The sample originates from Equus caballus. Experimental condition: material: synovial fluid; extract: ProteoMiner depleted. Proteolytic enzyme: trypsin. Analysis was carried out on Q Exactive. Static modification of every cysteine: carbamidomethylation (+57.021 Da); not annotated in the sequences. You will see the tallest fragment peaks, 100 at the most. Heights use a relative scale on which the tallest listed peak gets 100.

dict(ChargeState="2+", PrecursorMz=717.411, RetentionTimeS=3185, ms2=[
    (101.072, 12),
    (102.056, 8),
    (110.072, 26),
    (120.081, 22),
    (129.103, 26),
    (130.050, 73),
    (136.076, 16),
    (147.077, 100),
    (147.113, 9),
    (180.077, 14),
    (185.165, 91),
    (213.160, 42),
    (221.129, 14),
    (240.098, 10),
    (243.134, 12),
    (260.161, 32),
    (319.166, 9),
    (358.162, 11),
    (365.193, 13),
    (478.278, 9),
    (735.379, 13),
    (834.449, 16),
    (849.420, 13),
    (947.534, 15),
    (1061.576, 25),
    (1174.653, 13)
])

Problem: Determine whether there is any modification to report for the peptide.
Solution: No, there is none to report.

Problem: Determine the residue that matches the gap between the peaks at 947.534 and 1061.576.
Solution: Gap of 114.042 observed, consistent with residue mass 114.043 for asparagine (N).

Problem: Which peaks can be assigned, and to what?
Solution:
- Q immonium, 101.072
- E immonium, 102.056
- H immonium, 110.072
- y1-NH3+, 130.050
- y1+, 147.077
- a2+, 185.165
- b2+, 213.160
- y2-NH3+, 243.134
- y2+, 260.161
- internal VQH, 365.193
- internal VQHI, 478.278
- b7+, 834.449
- b8+, 947.534
- b9+, 1061.576
- b10+, 1174.653

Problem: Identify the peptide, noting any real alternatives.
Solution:
- VIEQVQHINLLQ	high